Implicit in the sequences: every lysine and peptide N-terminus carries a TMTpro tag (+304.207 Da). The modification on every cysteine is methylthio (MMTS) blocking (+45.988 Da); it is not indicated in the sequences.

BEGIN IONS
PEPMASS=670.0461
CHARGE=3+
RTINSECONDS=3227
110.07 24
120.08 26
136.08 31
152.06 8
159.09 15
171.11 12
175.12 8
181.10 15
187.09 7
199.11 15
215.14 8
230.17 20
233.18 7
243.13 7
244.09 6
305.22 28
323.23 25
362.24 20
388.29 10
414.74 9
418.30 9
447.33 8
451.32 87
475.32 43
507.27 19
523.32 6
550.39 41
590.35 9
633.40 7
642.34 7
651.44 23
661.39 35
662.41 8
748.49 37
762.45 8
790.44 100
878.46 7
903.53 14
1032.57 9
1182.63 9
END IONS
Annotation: 451.32 is y1 +K, 550.39 is y2 +V, 651.44 is y3 +T, 748.49 is y4 +P, 362.24 is b1 +G, 475.32 is b2 +L, 661.39 is b3 +W, 790.44 is b4 +E, 903.53 is b5 +I, 1032.57 is b6 +E, 447.33 is a2, 633.40 is a3, 762.45 is a4, 171.11 is int PT-CO, 181.10 is int PT-H2O, 199.11 is int PT, 215.14 is int EI-CO, 243.13 is int EI, 244.09 is int EN, 159.09 is immonium W, 305.22 is whole tag
Proposed peptide: GLWEIENNPTVK
Certainty: 0.99
Modified residues: only the fixed ones
Chemical formula: C79[13C]14H148N18[15N]4O26
Theoretical neutral mass: 2007.1286 Da
Error: -6.0 ppm
Matched intensity: 68%
Cleavages seen: 10 of 11
Taxon: Homo sapiens
Residues whose order the peaks leave open: none

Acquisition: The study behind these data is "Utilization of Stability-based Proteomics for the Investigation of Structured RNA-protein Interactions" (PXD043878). The sample was taken from Homo sapiens. Digestion protease: trypsin. Spectra were acquired by HCD fragmentation; the instrument was Orbitrap Exploris 480.